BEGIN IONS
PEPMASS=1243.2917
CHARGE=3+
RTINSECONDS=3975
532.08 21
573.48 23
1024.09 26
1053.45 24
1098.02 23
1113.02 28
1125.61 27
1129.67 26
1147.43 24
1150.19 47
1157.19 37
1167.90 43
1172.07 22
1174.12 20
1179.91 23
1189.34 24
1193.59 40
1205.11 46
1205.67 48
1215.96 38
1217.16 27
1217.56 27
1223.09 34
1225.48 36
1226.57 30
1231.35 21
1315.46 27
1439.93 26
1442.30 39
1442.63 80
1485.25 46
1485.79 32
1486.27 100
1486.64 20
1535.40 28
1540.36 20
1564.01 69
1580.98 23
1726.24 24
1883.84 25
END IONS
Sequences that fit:
- C[+71.0371]LEDAGVSPEEVNYINAHATSTLAGDLAEINAIKK 35%
- another sequence or form 65%
Observed mass: 3726.853 Da
Fragment assignments: 573.48 = y5; 1485.25 = y28^2; 532.08 = b4; 1439.93 = y14-NH3; 1205.67 = y23-H2O^2

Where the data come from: Biological source: Arabidopsis thaliana. Recorded for this sample: strain: Col-0; material: seedlings; time: 12 days growth; extract: Strep-Tactin affinity purification of TST-AGO1 complexes. Peptides were produced with trypsin as the protease. Spectra were recorded on Orbitrap Fusion using CID fragmentation. Expect fragment mass errors of up to 0.5 m/z.